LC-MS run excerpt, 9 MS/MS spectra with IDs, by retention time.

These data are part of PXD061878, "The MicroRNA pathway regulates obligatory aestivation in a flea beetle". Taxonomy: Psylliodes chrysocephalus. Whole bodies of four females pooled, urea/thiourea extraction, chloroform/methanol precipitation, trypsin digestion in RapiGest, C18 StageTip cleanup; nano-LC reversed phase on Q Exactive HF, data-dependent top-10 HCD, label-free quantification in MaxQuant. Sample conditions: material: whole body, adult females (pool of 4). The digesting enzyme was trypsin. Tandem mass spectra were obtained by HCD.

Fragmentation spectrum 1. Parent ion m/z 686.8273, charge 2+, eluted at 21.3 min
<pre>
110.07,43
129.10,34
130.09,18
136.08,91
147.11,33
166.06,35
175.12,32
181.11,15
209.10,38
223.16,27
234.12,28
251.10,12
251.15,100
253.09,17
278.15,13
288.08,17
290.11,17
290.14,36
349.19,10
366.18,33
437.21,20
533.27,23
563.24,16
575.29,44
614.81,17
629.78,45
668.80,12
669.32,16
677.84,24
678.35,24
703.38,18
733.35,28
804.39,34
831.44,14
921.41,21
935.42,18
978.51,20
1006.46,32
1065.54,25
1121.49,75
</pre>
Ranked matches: {"GSYSFQKPEAMK": "probable"}
Molecular formula: C61H93N15O19S | Calculated monoisotopic mass: 1371.6493 Da | Error: -6.7 ppm | Matched intensity: 35%
Labelled peaks:
<pre>
110.07,43 (?)
129.10,34 (y1-H2O)
130.09,18 (y1-NH3)
136.08,91 (Imm-Y)
147.11,33 (y1)
166.06,35 (?)
175.12,32 (?)
181.11,15 (?)
209.10,38 (?)
223.16,27 (?)
234.12,28 (?)
251.10,12 (?)
251.15,100 (?)
253.09,17 (?)
278.15,13 (y2)
288.08,17 (?)
290.11,17 (b3-H2O)
290.14,36 (?)
349.19,10 (y3)
366.18,33 (?)
437.21,20 (?)
533.27,23 (y9^2)
563.24,16 (?)
575.29,44 (y5)
614.81,17 (y10^2)
629.78,45 (?)
668.80,12 (?)
669.32,16 (?)
677.84,24 (?)
678.35,24 (?)
703.38,18 (y6)
733.35,28 (?)
804.39,34 (?)
831.44,14 (y7)
921.41,21 (?)
935.42,18 (?)
978.51,20 (y8)
1006.46,32 (b9-H2O)
1065.54,25 (y9)
1121.49,75 (?)
</pre>
Another precursor seems to contribute: LHDAMAGLGTDDR/2 at m/z 686.32, with y1 175.12, b2 251.15, y2 290.14, b3 366.18, b4 437.21, y5 563.24, y7 733.35, y8 804.39, y9 935.42, y11 1121.49

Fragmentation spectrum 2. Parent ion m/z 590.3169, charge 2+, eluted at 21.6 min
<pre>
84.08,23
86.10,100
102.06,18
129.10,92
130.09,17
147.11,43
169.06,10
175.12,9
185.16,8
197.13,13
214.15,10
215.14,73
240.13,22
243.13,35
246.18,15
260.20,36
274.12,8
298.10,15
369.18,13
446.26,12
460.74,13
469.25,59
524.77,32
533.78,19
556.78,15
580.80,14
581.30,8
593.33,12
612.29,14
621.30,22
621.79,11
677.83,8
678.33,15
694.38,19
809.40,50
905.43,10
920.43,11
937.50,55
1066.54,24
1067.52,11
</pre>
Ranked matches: {"IEKDTFGELK": "secure"}
Molecular formula: C53H86N12O18 | Calculated monoisotopic mass: 1178.6183 Da | Error: +0.8 ppm | Matched intensity: 75%
Labelled peaks:
<pre>
84.08,23 (Imm-K-NH3)
86.10,100 (Imm-L/I)
102.06,18 (Imm-E)
129.10,92 (y1-H2O)
130.09,17 (y1-NH3)
147.11,43 (y1)
169.06,10 (?)
175.12,9 (?)
185.16,8 (?)
197.13,13 (?)
214.15,10 (?)
215.14,73 (a2)
240.13,22 (?)
243.13,35 (b2)
246.18,15 (?)
260.20,36 (y2)
274.12,8 (?)
298.10,15 (?)
369.18,13 (?)
446.26,12 (y4)
460.74,13 (y8-NH3^2)
469.25,59 (y8^2)
524.77,32 (y9-H2O^2)
533.78,19 (y9^2)
556.78,15 (?)
580.80,14 (?)
581.30,8 (?)
593.33,12 (y5)
612.29,14 (?)
621.30,22 (?)
621.79,11 (?)
677.83,8 (?)
678.33,15 (?)
694.38,19 (y6)
809.40,50 (y7)
905.43,10 (?)
920.43,11 (b8)
937.50,55 (y8)
1066.54,24 (y9)
1067.52,11 (?)
</pre>

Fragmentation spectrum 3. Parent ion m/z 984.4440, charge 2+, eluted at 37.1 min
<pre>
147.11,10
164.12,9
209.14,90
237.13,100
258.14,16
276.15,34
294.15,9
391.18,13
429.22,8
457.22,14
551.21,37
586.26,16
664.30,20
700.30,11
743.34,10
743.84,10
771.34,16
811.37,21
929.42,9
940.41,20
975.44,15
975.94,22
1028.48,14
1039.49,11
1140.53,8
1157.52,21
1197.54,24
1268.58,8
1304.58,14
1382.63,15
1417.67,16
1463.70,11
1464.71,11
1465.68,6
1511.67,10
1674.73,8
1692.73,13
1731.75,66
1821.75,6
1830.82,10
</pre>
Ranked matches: {"HVGYENAGTVEFLC[Carbamidomethyl]DEK": "secure"}
Molecular formula: C85H126N22O30S | Calculated monoisotopic mass: 1966.8731 Da | Error: +0.2 ppm | Matched intensity: 92%
Labelled peaks:
<pre>
147.11,10 (y1)
164.12,9 (?)
209.14,90 (a2)
237.13,100 (b2)
258.14,16 (y2-H2O)
276.15,34 (y2)
294.15,9 (b3)
391.18,13 (y3)
429.22,8 (a4)
457.22,14 (b4)
551.21,37 (y4)
586.26,16 (b5)
664.30,20 (y5)
700.30,11 (b6)
743.34,10 (a7)
743.84,10 (?)
771.34,16 (b7)
811.37,21 (y6)
929.42,9 (b9)
940.41,20 (y7)
975.44,15 (precursor-H2O^2)
975.94,22 (precursor-NH3^2)
1028.48,14 (b10)
1039.49,11 (?)
1140.53,8 (y9)
1157.52,21 (b11)
1197.54,24 (y10)
1268.58,8 (y11)
1304.58,14 (b12)
1382.63,15 (y12)
1417.67,16 (b13)
1463.70,11 (?)
1464.71,11 (?)
1465.68,6 (?)
1511.67,10 (y13)
1674.73,8 (y14)
1692.73,13 (b15)
1731.75,66 (y15)
1821.75,6 (?)
1830.82,10 (y16)
</pre>

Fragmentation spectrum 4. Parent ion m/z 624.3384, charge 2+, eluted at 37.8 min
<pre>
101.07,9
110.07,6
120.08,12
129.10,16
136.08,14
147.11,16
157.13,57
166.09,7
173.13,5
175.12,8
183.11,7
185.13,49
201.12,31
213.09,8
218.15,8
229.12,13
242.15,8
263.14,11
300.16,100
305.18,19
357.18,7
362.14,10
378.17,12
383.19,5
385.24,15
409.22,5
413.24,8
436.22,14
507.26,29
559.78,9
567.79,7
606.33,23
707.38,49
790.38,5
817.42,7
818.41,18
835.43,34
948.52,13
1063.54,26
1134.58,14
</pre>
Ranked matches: {"LADLQTVAMSAK": "secure"}
Molecular formula: C53H94N14O18S | Calculated monoisotopic mass: 1246.6591 Da | Error: +2.5 ppm | Matched intensity: 83%
Labelled peaks:
<pre>
101.07,9 (Imm-Q)
110.07,6 (?)
120.08,12 (?)
129.10,16 (y1-H2O)
136.08,14 (?)
147.11,16 (y1)
157.13,57 (a2)
166.09,7 (?)
173.13,5 (?)
175.12,8 (?)
183.11,7 (?)
185.13,49 (b2)
201.12,31 (y2-NH3)
213.09,8 (?)
218.15,8 (y2)
229.12,13 (int(DL))
242.15,8 (int(LQ))
263.14,11 (?)
300.16,100 (b3)
305.18,19 (y3)
357.18,7 (int(DLQ))
362.14,10 (?)
378.17,12 (?)
383.19,5 (?)
385.24,15 (a4)
409.22,5 (y8-H2O^2)
413.24,8 (b4)
436.22,14 (y4)
507.26,29 (y5)
559.78,9 (?)
567.79,7 (y11^2)
606.33,23 (y6)
707.38,49 (y7)
790.38,5 (?)
817.42,7 (y8-H2O)
818.41,18 (y8-NH3)
835.43,34 (y8)
948.52,13 (y9)
1063.54,26 (y10)
1134.58,14 (y11)
</pre>

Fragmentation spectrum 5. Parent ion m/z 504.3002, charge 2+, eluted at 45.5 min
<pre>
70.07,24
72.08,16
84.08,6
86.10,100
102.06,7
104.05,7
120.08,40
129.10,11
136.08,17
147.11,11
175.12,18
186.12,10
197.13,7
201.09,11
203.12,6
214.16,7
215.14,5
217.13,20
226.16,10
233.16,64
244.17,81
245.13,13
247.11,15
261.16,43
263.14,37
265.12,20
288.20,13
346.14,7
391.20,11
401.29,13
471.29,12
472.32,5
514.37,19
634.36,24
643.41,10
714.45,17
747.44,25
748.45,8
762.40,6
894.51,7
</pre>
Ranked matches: {"IFIYGGIPK": "secure"}
Molecular formula: C51H78N10O11 | Calculated monoisotopic mass: 1006.5852 Da | Error: +0.7 ppm | Matched intensity: 62%
Labelled peaks:
<pre>
70.07,24 (Imm-P)
72.08,16 (?)
84.08,6 (Imm-K-NH3)
86.10,100 (Imm-L/I)
102.06,7 (?)
104.05,7 (?)
120.08,40 (Imm-F)
129.10,11 (y1-H2O)
136.08,17 (Imm-Y)
147.11,11 (y1)
175.12,18 (?)
186.12,10 (?)
197.13,7 (?)
201.09,11 (?)
203.12,6 (?)
214.16,7 (?)
215.14,5 (?)
217.13,20 (?)
226.16,10 (y2-H2O)
233.16,64 (a2)
244.17,81 (y2)
245.13,13 (?)
247.11,15 (?)
261.16,43 (b2)
263.14,37 (?)
265.12,20 (?)
288.20,13 (?)
346.14,7 (?)
391.20,11 (int(IYGG))
401.29,13 (?)
471.29,12 (y5)
472.32,5 (?)
514.37,19 (?)
634.36,24 (y6)
643.41,10 (?)
714.45,17 (?)
747.44,25 (y7)
748.45,8 (?)
762.40,6 (?)
894.51,7 (y8)
</pre>
Another precursor seems to contribute: EYAELLLR/2 at m/z 503.78, with y1 175.12, y2 288.20, y3 401.29, y4 514.37, y5 643.41, y6 714.45

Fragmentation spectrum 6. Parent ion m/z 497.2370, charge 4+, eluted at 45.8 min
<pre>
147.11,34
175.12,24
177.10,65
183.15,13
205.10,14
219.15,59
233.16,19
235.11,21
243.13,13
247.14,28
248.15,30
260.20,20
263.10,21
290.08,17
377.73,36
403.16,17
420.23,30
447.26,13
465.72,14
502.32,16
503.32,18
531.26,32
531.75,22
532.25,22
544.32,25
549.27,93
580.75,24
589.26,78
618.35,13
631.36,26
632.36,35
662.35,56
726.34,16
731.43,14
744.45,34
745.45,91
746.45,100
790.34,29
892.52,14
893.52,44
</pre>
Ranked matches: {"KDKEQGNFDDFLEC[Carbamidomethyl]LK": "probable"}
Molecular formula: C86H132N22O30S | Calculated monoisotopic mass: 1984.9200 Da | Error: -0.6 ppm | Matched intensity: 34%
Labelled peaks:
<pre>
147.11,34 (y1)
175.12,24 (?)
177.10,65 (?)
183.15,13 (?)
205.10,14 (?)
219.15,59 (?)
233.16,19 (?)
235.11,21 (?)
243.13,13 (?)
247.14,28 (?)
248.15,30 (?)
260.20,20 (y2)
263.10,21 (?)
290.08,17 (?)
377.73,36 (?)
403.16,17 (int(LEC[Carbamidomethyl]))
420.23,30 (y3)
447.26,13 (?)
465.72,14 (b8-NH3^2)
502.32,16 (?)
503.32,18 (?)
531.26,32 (y4-H2O)
531.75,22 (b9^2)
532.25,22 (b9^2 13C)
544.32,25 (?)
549.27,93 (y4)
580.75,24 (b10-NH3^2)
589.26,78 (b10^2)
618.35,13 (?)
631.36,26 (?)
632.36,35 (?)
662.35,56 (y5)
726.34,16 (?)
731.43,14 (?)
744.45,34 (?)
745.45,91 (?)
746.45,100 (?)
790.34,29 (?)
892.52,14 (?)
893.52,44 (?)
</pre>

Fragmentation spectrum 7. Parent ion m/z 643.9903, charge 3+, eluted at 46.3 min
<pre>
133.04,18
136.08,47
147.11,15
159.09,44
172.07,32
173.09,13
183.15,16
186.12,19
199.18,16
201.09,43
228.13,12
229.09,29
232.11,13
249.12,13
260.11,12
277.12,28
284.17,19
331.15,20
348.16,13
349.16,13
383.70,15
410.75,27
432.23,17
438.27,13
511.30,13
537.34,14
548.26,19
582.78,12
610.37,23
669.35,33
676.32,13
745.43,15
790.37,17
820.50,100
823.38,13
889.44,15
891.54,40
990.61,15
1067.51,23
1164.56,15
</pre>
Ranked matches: {"GRPFPGGPPPFFQGGMQR": "probable"}
Molecular formula: C89H128N26O21S | Calculated monoisotopic mass: 1928.9468 Da | Error: +1.2 ppm | Matched intensity: 18%
Labelled peaks:
<pre>
133.04,18 (?)
136.08,47 (?)
147.11,15 (?)
159.09,44 (?)
172.07,32 (?)
173.09,13 (?)
183.15,16 (?)
186.12,19 (?)
199.18,16 (?)
201.09,43 (?)
228.13,12 (?)
229.09,29 (?)
232.11,13 (?)
249.12,13 (?)
260.11,12 (?)
277.12,28 (?)
284.17,19 (?)
331.15,20 (?)
348.16,13 (?)
349.16,13 (?)
383.70,15 (b8^2)
410.75,27 (?)
432.23,17 (b9^2)
438.27,13 (?)
511.30,13 (?)
537.34,14 (?)
548.26,19 (y5)
582.78,12 (y10^2)
610.37,23 (?)
669.35,33 (b7)
676.32,13 (y6)
745.43,15 (?)
790.37,17 (?)
820.50,100 (?)
823.38,13 (y7)
889.44,15 (?)
891.54,40 (?)
990.61,15 (?)
1067.51,23 (y9)
1164.56,15 (y10)
</pre>

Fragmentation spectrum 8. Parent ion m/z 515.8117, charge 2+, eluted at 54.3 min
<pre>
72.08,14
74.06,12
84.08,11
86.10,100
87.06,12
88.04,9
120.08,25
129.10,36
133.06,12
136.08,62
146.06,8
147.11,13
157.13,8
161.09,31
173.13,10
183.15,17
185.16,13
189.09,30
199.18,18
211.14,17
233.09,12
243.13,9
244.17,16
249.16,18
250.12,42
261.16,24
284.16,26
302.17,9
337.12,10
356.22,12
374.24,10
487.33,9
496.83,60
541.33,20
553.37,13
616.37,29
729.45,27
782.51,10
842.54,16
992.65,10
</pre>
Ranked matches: {"TSLIELLNK": "secure"}
Molecular formula: C46H83N11O15 | Calculated monoisotopic mass: 1029.6070 Da | Error: +1.8 ppm | Matched intensity: 51%
Labelled peaks:
<pre>
72.08,14 (?)
74.06,12 (a1)
84.08,11 (Imm-K-NH3)
86.10,100 (Imm-L/I)
87.06,12 (Imm-N)
88.04,9 (?)
120.08,25 (?)
129.10,36 (y1-H2O)
133.06,12 (?)
136.08,62 (?)
146.06,8 (?)
147.11,13 (y1)
157.13,8 (?)
161.09,31 (a2)
173.13,10 (?)
183.15,17 (?)
185.16,13 (?)
189.09,30 (b2)
199.18,18 (?)
211.14,17 (?)
233.09,12 (?)
243.13,9 (int(IE))
244.17,16 (y4^2)
249.16,18 (?)
250.12,42 (?)
261.16,24 (y2)
284.16,26 (b3-H2O)
302.17,9 (b3)
337.12,10 (?)
356.22,12 (int(LIE))
374.24,10 (y3)
487.33,9 (y4)
496.83,60 (?)
541.33,20 (?)
553.37,13 (?)
616.37,29 (y5)
729.45,27 (y6)
782.51,10 (?)
842.54,16 (y7)
992.65,10 (?)
</pre>

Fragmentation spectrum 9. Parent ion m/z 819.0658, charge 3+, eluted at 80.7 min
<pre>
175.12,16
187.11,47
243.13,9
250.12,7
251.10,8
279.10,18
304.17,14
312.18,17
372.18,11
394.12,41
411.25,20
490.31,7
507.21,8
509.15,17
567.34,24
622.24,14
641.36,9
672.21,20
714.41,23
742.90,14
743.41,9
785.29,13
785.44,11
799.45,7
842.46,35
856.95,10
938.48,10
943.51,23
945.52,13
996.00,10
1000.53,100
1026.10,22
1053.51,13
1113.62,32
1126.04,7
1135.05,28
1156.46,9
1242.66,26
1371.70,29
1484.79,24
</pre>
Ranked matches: {"SVYDDYDILEEIGTGAFGVVHR": "secure"}
Molecular formula: C110H163N27O37 | Calculated monoisotopic mass: 2454.1703 Da | Error: +2.1 ppm | Matched intensity: 84%
Labelled peaks:
<pre>
175.12,16 (y1)
187.11,47 (b2)
243.13,9 (int(LE))
250.12,7 (?)
251.10,8 (int(YD-CO))
279.10,18 (int(YD))
304.17,14 (int(FGV))
312.18,17 (y2)
372.18,11 (int(LEE))
394.12,41 (int(YDD))
411.25,20 (y3)
490.31,7 (?)
507.21,8 (int(DYDI))
509.15,17 (int(DDYD))
567.34,24 (y5)
622.24,14 (?)
641.36,9 (?)
672.21,20 (?)
714.41,23 (y6)
742.90,14 (y14^2)
743.41,9 (?)
785.29,13 (?)
785.44,11 (y7)
799.45,7 (y15^2)
842.46,35 (y8)
856.95,10 (y16^2)
938.48,10 (y17^2)
943.51,23 (y9)
945.52,13 (?)
996.00,10 (y18^2)
1000.53,100 (y10)
1026.10,22 (?)
1053.51,13 (y19^2)
1113.62,32 (y11)
1126.04,7 (y20-H2O^2)
1135.05,28 (y20^2)
1156.46,9 (?)
1242.66,26 (y12)
1371.70,29 (y13)
1484.79,24 (y14)
</pre>